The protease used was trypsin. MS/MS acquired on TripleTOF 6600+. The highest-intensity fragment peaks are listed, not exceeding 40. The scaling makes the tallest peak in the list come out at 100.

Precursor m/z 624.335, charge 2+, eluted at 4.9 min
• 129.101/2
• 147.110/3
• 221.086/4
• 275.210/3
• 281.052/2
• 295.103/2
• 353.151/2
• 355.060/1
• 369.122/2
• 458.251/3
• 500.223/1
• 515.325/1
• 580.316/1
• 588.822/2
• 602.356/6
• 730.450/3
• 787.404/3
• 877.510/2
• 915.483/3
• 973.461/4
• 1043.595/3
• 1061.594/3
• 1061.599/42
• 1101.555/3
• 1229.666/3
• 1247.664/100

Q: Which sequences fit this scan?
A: ADPSFKPTEKK [high]

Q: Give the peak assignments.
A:
* 129.10 = y1-H2O
* 147.11 = y1
* 275.21 = y2
* 353.15 = b4-H2O
* 500.22 = b5-H2O
* 588.82 = y10++
* 602.36 = y5
* 730.45 = y6
* 877.51 = y7
* 973.46 = b9
* 1043.60 = y9-H2O
* 1061.60 = y9
* 1101.56 = b10
* 1247.66 = p

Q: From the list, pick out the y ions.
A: y1, y2, y5, y6, y7, y9 and y10.

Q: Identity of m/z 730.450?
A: The ion y6 gives the peak at m/z 730.450; it corresponds to the last 6 residues (KPTEKK), charge 1+.

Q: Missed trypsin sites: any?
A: It contains 1, located after K10.

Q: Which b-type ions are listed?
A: b9 and b10.